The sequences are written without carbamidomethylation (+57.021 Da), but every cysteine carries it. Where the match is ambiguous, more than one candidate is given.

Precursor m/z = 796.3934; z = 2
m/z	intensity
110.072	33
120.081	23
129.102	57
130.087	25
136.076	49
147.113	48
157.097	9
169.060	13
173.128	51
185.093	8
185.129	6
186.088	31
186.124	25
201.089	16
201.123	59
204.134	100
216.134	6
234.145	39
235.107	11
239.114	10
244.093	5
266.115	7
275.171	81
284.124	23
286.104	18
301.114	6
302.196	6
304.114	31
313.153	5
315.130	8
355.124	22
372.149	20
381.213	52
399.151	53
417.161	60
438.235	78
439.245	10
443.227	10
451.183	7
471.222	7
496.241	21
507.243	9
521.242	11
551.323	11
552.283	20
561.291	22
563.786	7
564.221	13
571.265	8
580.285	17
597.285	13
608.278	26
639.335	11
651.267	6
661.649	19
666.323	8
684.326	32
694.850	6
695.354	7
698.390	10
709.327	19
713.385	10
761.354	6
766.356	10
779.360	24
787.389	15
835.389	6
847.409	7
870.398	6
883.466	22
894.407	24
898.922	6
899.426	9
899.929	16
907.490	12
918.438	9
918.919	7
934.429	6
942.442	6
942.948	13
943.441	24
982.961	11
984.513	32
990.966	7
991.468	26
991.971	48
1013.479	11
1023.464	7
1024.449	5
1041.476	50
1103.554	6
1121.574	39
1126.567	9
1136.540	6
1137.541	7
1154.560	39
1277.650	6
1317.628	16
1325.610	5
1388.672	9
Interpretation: ANEGVHTGQFIYAGK (confident)
Elemental formula: C71H106N20O22
Monoisotopic mass: 1590.7791 Da
Precursor error: -4.3 ppm
Explained intensity: 57%
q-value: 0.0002
From protein: Large ribosomal subunit protein uL2B (RPL2B, P0CX46)
Precursor neutral mass: 1590.772 Da
Peptide ends: one end was not made by the enzyme
Peaks accounted for: 110.072 imm H; 120.081 imm F; 129.102 y1-H2O; 130.087 y1-NH3; 136.076 imm Y; 147.113 y1; 157.097 GV internal; 169.060 b2-NH3; 186.088 b2; 186.124 y2-H2O; 204.134 y2; 235.107 YA internal; 239.114 HT internal; 244.093 NE internal; 275.171 y3; 301.114 NEG internal; 315.130 b3; 355.124 b4-NH3; 372.149 b4; 438.235 y4; 443.227 a5; 471.222 b5; 521.242 b10 2+; 551.323 y5; 552.283 y10-H2O 2+; 561.291 y10 2+; 580.285 a6; 608.278 b6; 639.335 y12 2+; 694.850 y13-H2O 2+; 695.354 y13-H2O 2+ iso1; 698.390 y6; 709.327 b7; 766.356 b8; 787.389 prec-H2O 2+; 883.466 y8; 894.407 b9; 984.513 y9; 1013.479 a10; 1023.464 b10-H2O; 1024.449 b10-NH3; 1041.476 b10; 1121.574 y10; 1126.567 a11; 1136.540 b11-H2O; 1137.541 b11-NH3; 1154.560 b11; 1317.628 b12; 1388.672 b13

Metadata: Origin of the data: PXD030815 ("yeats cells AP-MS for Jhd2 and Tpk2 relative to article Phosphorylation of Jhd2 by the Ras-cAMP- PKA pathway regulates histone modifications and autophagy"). Species sampled: Saccharomyces cerevisiae. Sample conditions: material: affinity-purified protein complexes from cell lysate; medium: YPD rich medium; time: grown to OD600 1.0; extract: anti-FLAG or IgG bead affinity purification, on-bead trypsin digest. Proteins were subjected to digestion with trypsin. Acquired on Q Exactive HF with HCD.